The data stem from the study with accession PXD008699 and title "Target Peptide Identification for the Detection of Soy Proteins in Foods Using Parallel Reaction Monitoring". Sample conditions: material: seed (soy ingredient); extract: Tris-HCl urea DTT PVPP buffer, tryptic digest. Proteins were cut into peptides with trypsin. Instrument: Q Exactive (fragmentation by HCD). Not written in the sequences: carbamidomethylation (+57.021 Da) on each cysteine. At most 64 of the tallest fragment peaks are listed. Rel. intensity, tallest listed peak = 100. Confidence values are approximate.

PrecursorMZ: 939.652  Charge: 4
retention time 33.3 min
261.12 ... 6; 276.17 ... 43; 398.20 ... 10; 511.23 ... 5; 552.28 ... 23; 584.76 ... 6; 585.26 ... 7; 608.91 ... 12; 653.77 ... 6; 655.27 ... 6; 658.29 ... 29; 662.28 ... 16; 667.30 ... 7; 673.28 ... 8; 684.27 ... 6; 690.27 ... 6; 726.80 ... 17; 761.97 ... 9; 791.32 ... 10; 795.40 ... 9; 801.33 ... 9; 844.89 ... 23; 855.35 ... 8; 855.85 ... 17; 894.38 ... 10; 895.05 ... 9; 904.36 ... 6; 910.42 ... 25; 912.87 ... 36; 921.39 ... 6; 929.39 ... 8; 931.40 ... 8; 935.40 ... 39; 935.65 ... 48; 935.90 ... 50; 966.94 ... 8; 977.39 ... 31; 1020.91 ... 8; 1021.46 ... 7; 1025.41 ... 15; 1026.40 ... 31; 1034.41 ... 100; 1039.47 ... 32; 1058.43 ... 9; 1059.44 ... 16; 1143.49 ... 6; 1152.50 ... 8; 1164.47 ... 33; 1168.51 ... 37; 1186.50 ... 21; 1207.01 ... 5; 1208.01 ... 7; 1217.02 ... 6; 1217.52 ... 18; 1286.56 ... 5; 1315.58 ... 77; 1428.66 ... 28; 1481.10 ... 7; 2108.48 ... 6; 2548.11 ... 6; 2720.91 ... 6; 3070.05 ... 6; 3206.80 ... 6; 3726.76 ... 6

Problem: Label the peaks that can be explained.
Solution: y2 (276.17), y4 (552.28), y5 (667.30), y6 (795.40), y6++ (398.20), y7 (910.42), y8 (1039.47), y9 (1168.51), y9++ (584.76), y10 (1315.58), y10++ (658.29), y11 (1428.66), y13++ (844.89), y18++ (1152.50), y19++ (1217.02), b5 (673.28), b6 (801.33), b7 (929.39), b8 (1058.43), b9 (1186.50), b10++ (662.28), b11++ (726.80), b12++ (791.32), b13++ (855.35), b14++ (912.87), b14+++ (608.91), b15++ (977.39), b16++ (1034.41), b18++ (1164.47), b23++ (1481.10), y8-H2O (1021.46), y8-H2O++ (511.23), y18-H2O++ (1143.49), y19-H2O++ (1208.01), b5-H2O (655.27), b10-NH3++ (653.77), b14-NH3++ (904.36), b16-H2O++ (1025.41), precursor-NH3++++ (935.40), int(PY) (261.12), y9++ 13C (585.26), precursor-NH3++++ 13C (935.65), precursor-NH3++++ 13C2 (935.90)

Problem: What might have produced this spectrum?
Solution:
1. EREEEQQEQHEEQDENPYIFEEDKDFETR - secure, 99%

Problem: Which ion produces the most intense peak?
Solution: m/z 1034.41 is due to b16++, that is, the first 16 residues (EREEEQQEQHEEQDEN), charge 2+.

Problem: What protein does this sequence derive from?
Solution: Sucrose-binding protein (SBP, Q04672), residues 93 to 121; it is shared, with other genes numbering 1.

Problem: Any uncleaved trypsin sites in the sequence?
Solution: 2 skipped, after R2 and K24.

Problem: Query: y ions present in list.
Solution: y2, y4, y5, y6, y7, y8, y9, y10, y11, y13, y18 and y19.